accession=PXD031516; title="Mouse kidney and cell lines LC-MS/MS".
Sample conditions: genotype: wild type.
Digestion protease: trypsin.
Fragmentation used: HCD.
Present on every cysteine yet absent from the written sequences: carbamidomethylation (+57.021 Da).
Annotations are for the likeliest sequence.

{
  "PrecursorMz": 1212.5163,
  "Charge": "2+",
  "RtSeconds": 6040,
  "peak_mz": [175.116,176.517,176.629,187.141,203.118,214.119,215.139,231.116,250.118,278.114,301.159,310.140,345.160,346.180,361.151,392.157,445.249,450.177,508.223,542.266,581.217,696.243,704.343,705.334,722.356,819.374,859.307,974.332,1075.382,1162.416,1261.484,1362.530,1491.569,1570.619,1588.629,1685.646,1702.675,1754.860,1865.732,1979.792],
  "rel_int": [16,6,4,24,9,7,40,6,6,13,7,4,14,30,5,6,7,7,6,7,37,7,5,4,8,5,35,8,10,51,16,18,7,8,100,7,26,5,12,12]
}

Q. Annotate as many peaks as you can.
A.
175.116  y1
187.141  a2
214.119  int VN
215.139  b2
231.116  int MV
250.118  int NY-CO
278.114  int NY
345.160  int MVN
346.180  b3
392.157  int NYN
445.249  b4
450.177  y3
508.223  int MVNY
542.266  b5-NH3
581.217  y4
696.243  y5
704.343  b6-H2O
705.334  b6-NH3
722.356  b6
819.374  b7-NH3
859.307  y6
974.332  y7
1075.382  y8
1162.416  y9
1261.484  y10
1362.530  y11
1491.569  y12
1570.619  y13-H2O
1588.629  y13
1685.646  y14-NH3
1702.675  y14
1865.732  y15
1979.792  y16

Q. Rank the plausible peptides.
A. TIMVNYNPETVSTDYDMCDR [0.99]